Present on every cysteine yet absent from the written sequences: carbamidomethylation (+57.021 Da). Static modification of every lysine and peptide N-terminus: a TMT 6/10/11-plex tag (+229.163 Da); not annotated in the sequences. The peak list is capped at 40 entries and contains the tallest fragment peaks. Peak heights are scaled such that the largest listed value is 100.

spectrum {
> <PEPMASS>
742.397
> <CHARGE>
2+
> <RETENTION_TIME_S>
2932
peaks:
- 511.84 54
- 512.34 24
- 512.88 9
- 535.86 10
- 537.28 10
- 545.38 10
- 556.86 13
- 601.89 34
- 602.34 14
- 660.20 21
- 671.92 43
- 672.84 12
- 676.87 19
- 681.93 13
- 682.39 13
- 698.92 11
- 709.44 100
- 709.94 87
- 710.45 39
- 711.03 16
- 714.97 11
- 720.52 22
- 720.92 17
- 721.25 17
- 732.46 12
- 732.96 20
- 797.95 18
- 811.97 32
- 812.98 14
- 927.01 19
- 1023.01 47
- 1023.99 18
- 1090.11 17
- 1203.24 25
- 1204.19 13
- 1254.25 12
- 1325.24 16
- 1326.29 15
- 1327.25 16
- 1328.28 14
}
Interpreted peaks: 535.86: y2; 556.86: b3; 671.92: b4; 672.84: b4 iso1; 681.93: y3-NH3; 698.92: y3; 732.96: prec-H2O^2+; 811.97: y4; 812.98: y4 iso1; 927.01: y5; 1090.11: b7-H2O
Best match: PTEDLYCK [45%]

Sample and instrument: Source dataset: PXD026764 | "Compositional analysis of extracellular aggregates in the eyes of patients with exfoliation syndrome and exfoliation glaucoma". Organism: Homo sapiens. Conditions of this sample: material: lens capsule; fraction: 21% acetonitrile elution step. Digestion: trypsin. Measured on Orbitrap Fusion (CID). Low-resolution MS/MS; allow 0.5 m/z on fragment masses.